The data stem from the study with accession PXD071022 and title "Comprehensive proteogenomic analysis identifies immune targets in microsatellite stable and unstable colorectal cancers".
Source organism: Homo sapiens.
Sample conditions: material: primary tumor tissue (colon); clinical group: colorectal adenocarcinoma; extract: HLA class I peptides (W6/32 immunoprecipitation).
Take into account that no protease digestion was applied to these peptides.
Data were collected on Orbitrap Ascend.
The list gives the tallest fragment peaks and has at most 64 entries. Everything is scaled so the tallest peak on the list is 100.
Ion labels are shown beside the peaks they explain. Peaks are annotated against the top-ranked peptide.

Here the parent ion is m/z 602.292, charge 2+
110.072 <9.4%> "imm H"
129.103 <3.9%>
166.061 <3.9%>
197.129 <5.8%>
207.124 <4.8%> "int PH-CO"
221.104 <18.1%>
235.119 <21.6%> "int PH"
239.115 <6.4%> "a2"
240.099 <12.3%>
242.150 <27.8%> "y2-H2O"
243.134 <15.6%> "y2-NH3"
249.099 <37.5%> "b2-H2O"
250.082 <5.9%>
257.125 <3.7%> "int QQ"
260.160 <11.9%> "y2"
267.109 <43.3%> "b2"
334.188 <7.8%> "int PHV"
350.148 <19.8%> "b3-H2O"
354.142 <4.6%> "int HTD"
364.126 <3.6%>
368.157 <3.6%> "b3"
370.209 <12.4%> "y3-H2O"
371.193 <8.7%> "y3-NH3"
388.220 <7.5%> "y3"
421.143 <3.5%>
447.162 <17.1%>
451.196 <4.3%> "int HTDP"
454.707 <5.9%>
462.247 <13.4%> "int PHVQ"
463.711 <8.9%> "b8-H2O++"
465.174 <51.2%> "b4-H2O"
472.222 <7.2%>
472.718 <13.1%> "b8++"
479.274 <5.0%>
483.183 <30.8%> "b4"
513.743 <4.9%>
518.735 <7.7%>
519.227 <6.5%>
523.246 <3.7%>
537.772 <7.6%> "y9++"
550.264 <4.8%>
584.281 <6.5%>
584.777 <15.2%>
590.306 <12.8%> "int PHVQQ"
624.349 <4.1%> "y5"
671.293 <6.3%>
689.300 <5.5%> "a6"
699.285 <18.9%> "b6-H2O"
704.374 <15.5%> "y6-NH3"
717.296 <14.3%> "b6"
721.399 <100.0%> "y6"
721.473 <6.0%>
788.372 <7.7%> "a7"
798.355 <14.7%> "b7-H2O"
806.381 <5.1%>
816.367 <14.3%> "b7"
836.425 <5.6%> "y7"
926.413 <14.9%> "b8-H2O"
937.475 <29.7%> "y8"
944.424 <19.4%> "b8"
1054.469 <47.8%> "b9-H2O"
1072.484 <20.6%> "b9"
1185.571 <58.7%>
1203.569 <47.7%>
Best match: EHTDPHVQQI (prob. 0.99)
Elemental formula: C51H78N16O18
Calculated monoisotopic mass: 1202.5680 Da
Order taken from the database: none